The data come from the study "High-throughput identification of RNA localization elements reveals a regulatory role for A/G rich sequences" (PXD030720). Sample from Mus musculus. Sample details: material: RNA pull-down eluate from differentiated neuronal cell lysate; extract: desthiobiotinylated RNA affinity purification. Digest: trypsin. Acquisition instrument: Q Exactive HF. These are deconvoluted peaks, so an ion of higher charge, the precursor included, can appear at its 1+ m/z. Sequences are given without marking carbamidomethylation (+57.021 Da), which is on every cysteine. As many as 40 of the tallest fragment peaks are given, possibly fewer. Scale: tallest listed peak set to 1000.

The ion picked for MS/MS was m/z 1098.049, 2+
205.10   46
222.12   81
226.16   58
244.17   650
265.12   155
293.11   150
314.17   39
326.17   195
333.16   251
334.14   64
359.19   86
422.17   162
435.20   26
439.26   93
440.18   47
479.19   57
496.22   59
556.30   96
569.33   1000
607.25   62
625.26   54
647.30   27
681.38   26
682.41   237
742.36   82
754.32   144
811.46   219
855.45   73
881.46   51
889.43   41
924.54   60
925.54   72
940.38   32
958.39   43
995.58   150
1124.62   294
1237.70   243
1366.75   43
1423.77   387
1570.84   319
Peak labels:
y2 244.17
y3 359.19
y5 569.33
y6 682.41
y7 811.46
y8 924.54
y9 995.58
y10 1124.62
y11 1237.70
y12 1366.75
y13 1423.77
y14 1570.84
b2 293.11
b3 440.18
b5 625.26
b8 958.39
y2-H2O 226.16
b3-H2O 422.17
b4-H2O 479.19
b5-H2O 607.25
b6-H2O 754.32
b8-H2O 940.38
a2 265.12
FG internal 205.10
IEA internal 314.17
PID internal 326.17
FGQ internal 333.16
FGE internal 334.14
LPID internal 439.26
YFGQ internal 496.22
Sequence: EYFGQFGEIEAIELPIDPK
ID confidence: confident
PTMs: none
Molecular formula: C103H151N21O32
Calculated monoisotopic mass: 2194.0834 Da
Matched intensity: 90%
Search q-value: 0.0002
Protein: Heterogeneous nuclear ribonucleoprotein A/B (Hnrnpab, Q99020)
Neutral mass: 2194.083 Da
Residues whose order the peaks leave open: E1-Y2, G4-Q5, P15-I16, P18-K19